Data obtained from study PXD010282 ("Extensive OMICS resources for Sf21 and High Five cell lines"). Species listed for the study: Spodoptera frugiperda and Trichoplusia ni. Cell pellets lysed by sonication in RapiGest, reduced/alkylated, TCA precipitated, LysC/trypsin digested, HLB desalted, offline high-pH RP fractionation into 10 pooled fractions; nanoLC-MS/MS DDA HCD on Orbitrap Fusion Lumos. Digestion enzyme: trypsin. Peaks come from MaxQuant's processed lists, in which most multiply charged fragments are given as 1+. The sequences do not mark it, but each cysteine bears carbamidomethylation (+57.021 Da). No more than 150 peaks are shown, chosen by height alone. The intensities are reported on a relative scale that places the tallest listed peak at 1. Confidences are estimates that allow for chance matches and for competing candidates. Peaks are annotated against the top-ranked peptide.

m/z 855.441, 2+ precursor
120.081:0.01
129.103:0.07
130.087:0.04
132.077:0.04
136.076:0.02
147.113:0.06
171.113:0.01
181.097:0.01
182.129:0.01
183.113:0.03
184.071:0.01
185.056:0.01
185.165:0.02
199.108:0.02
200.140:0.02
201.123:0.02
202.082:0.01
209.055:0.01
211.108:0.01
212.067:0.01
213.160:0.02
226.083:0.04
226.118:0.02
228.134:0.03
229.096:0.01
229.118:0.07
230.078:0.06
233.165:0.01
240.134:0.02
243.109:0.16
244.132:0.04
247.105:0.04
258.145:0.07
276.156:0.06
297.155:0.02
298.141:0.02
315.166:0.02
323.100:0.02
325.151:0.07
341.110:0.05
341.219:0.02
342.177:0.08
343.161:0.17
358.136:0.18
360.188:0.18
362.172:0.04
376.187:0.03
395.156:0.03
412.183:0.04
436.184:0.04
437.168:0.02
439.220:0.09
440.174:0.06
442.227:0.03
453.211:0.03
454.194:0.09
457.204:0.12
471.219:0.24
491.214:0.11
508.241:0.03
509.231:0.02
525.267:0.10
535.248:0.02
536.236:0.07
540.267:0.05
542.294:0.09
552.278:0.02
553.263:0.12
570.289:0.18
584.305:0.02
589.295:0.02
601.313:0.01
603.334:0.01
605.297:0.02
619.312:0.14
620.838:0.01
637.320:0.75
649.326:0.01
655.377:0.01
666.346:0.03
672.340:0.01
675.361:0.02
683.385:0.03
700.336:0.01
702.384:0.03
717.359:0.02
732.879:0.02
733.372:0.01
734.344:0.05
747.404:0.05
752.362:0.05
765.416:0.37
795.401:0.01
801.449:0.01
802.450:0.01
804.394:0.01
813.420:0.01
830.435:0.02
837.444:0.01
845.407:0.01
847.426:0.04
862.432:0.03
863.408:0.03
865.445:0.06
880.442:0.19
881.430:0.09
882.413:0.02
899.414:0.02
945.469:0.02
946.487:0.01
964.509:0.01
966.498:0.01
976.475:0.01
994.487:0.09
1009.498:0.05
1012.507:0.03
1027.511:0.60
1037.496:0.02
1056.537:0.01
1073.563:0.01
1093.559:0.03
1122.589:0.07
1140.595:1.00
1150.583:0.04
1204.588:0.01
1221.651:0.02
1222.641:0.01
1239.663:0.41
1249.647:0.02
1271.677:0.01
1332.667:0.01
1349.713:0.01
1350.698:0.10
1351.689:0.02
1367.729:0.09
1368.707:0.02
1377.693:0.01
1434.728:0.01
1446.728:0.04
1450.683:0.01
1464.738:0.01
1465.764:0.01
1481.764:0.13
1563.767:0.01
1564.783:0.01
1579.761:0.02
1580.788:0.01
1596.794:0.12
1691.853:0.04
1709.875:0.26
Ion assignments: 120.081 = imm. F, 129.103 = y1-18, 130.087 = y1-17, 136.076 = imm. Y, 147.113 = y1, 171.113 = internal-PT-28, 181.097 = internal-PT-18, 185.165 = internal-VL-28, 199.108 = internal-PT, 200.140 = internal-QV-28, 201.123 = a2, 202.082 = internal-N[Deamidated]N-28, 211.108 = b2-18, 213.160 = internal-VL, 228.134 = internal-QV, 229.118 = b2, 230.078 = internal-N[Deamidated]N, 243.109 = internal-NQ, 244.132 = internal-DK, 258.145 = y2-18, 276.156 = y2, 315.166 = a3, 325.151 = b3-18, 341.219 = internal-QVL, 342.177 = internal-NQV, 343.161 = b3, 358.136 = internal-N[Deamidated]NQ, 362.172 = internal-PTY, 376.187 = internal-LFD, 439.220 = y3, 442.227 = internal-DKPT, 453.211 = b4-18, 454.194 = b4-17, 457.204 = internal-N[Deamidated]NQV, 471.219 = b4, 491.214 = internal-PTYE, 540.267 = y4, 542.294 = a5, 552.278 = b5-18, 553.263 = b5-17, 570.289 = b5, 619.312 = y5-18, 637.320 = y5, 666.346 = b6-17, 675.361 = y11-18(2+), 732.879 = y12-17(2+), 747.404 = y6-18, 765.416 = y6, 802.450 = a7, 813.420 = b7-17, 830.435 = b7, 862.432 = y7-18, 863.408 = y7-17, 880.442 = y7, 945.469 = b8, 1009.498 = y8-18, 1027.511 = y8, 1056.537 = b9-17, 1073.563 = b9, 1122.589 = y9-18, 1140.595 = y9, 1221.651 = y10-18, 1239.663 = y10, 1349.713 = y11-18, 1350.698 = y11-17, 1367.729 = y11, 1434.728 = b12, 1464.738 = y12-17, 1481.764 = y12, 1563.767 = b13, 1564.783 = b13 isotope, 1579.761 = y13-17, 1596.794 = y13, 1709.875 = prec
Likeliest peptide: LN[Deamidated]NQVLFDKPTYEK
Confidence in the match: confident
Modified residues: deamidation on N2
Intensity explained: 79%
Bonds covered: 13 of 13
Precursor neutral mass: 1708.867 Da
Order not fixed by the main ion series: none